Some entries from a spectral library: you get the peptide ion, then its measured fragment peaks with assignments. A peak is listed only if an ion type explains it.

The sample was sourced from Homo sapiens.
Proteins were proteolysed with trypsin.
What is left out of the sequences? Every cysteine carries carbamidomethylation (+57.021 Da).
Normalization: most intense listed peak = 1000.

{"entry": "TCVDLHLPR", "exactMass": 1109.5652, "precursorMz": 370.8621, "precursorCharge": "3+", "m_z": [158.092, 175.119, 234.091, 255.145, 262.085, 272.172, 366.176, 375.135, 385.256, 479.262, 496.755, 522.315, 635.399, 750.426, 849.497, 1009.526], "I": [37, 442, 49, 176, 118, 669, 80, 169, 723, 37, 66, 1000, 552, 964, 296, 171], "assignment": ["y1-NH3", "y1", "a2", "y2-NH3", "b2", "y2", "internal-DLH", "internal-CVD", "y3", "internal-DLHL", "y8-NH3(2+)", "y4", "y5", "y6", "y7", "y8"]}
How sure: high, 99%